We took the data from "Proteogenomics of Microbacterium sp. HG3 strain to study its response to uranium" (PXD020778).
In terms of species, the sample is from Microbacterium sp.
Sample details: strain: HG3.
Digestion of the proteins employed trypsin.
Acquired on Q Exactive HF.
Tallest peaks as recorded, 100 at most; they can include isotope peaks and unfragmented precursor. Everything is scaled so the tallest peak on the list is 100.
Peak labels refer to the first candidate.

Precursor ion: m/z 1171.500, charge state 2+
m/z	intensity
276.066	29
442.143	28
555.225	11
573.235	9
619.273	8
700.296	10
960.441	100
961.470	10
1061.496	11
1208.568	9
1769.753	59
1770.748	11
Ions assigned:
619.273,y6
960.441,y9 +PPF
1061.496,y10 +T
1208.568,y11 +F
1769.753,y16
276.066,b2 +C[+57.0215]D
573.235,b5 +PSL
442.143,b4-H2O
555.225,b5-H2O
1770.748,y16 isotope
First choice: C[+57.0215]DPSLPYDADFTPPFEGGDNK (fairly confident, 90%)
Theoretical neutral mass: 2340.9845 Da | Share of listed intensity explained: 93% | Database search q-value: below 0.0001 | Stretches of unproven order: C1-D2, P3-L5, P6-D10, P13-F15, E16-K21